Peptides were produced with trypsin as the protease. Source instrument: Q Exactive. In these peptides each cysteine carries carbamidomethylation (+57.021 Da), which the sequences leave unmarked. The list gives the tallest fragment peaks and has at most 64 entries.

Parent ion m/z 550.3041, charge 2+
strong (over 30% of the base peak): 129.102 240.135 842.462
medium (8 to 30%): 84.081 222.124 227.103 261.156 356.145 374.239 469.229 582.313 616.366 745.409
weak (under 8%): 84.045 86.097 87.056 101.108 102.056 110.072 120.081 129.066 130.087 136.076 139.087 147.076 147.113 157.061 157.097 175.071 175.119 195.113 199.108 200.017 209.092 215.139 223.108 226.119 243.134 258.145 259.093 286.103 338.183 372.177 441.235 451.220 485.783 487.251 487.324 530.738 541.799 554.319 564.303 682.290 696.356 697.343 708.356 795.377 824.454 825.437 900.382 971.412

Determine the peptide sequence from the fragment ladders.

Precursor m/z 550.3041 at 2+ works out to 1098.594 Da neutral mass.

y ions, from the C-terminus, starting at water plus a proton (19.018):
y1 147.113: +128.095 = K
y2 261.156: +114.043 = N
y3 374.239: +113.083 = L/I
y4 487.324: +113.085 = L/I
y5 616.366: +129.042 = E
y6 745.409: +129.043 = E
y7 842.462: +97.053 = P
Going from the last y ion to the whole peptide (MH+): 257.14 = possibly E + K, or R + T

From these steps alone: (257.14 Da)PEELLNK. Each L may be isoleucine.

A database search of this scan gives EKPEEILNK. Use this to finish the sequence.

EK accounts for the 257.14 gap (calc. 257.138).
Whole peptide: calculated 1098.592 Da, measured 1098.594.

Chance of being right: 0.99
Interpreted peaks: 84.045 is immonium E-H2O | 84.081 is immonium K-NH3 | 86.097 is immonium L/I | 87.056 is immonium N | 101.108 is immonium K | 102.056 is a_1 | 129.102 is y_1-H2O | 130.087 is y_1-NH3 | 147.113 is y_1 | 240.135 is b_2-H2O | 258.145 is b_2 | 261.156 is y_2 | 356.145 is internal PEE | 372.177 is internal EEI | 374.239 is y_3 | 469.229 is internal PEEI | 485.783 is y_8 2+ | 487.324 is y_4 | 582.313 is internal PEEIL | 616.366 is y_5 | 696.356 is internal PEEILN | 708.356 is b_6-H2O | 745.409 is y_6 | 824.454 is y_7-H2O | 825.437 is y_7-NH3 | 842.462 is y_7